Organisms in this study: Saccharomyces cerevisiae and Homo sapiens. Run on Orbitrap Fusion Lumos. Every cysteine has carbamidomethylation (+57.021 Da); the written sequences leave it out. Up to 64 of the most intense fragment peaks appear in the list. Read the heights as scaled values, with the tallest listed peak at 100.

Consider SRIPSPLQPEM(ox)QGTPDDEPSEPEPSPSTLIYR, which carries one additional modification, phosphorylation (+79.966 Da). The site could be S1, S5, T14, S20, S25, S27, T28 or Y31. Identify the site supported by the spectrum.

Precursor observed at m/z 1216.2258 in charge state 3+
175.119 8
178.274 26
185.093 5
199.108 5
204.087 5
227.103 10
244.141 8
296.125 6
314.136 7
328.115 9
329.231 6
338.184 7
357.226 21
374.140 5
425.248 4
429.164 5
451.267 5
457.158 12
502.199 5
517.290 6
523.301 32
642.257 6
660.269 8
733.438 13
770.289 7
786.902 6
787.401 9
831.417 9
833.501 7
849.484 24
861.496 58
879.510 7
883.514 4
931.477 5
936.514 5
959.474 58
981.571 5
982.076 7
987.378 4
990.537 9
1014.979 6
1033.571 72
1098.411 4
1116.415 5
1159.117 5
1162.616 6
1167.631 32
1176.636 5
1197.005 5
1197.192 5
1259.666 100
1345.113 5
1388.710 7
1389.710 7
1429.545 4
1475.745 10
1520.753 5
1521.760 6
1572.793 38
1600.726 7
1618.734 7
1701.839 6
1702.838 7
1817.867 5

The peptide is SRIPS(ph)PLQPEM(ox)QGTPDDEPSEPEPSPSTLIYR, with the modification on S5. Looking at b2 at 244.141 and b3 at 357.226, the match is with S5, not with S1. Ion evidence (b7 at 831.417 and b8 at 959.474) fits S5, not T14. S5, not S20, is consistent with b8 at 959.474, y13 at 1475.745 and y14 at 1572.793.

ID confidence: 99%
Fragment matches:
175.119	y1
185.093	internal-PS
199.108	internal-TP
227.103	internal-PE
244.141	b2
296.125	internal-TPD-H2O
314.136	internal-TPD
328.115	internal-PDD
329.231	a3
338.184	y2
357.226	b3
374.140	internal-PEM(ox)
425.248	y7^2+
429.164	internal-TPDD
451.267	y3
457.158	internal-PDDE
502.199	internal-QPEM(ox)
517.290	y9^2+
523.301	b5-H3PO4
660.269	internal-PEM(ox)QGT
733.438	b7-H3PO4
786.902	y14^2+
787.401	y14^2+ iso1
831.417	b7
849.484	y7
861.496	b8-H3PO4
931.477	a8
936.514	y8
959.474	b8
1014.979	y18^2+
1033.571	y9
1162.616	y10
1259.666	y11
1388.710	y12
1389.710	y12 iso1
1475.745	y13
1520.753	b14-H3PO4
1521.760	b14-H3PO4 iso1
1572.793	y14
1600.726	b14-H2O
1618.734	b14
1701.839	y15
1702.838	y15 iso1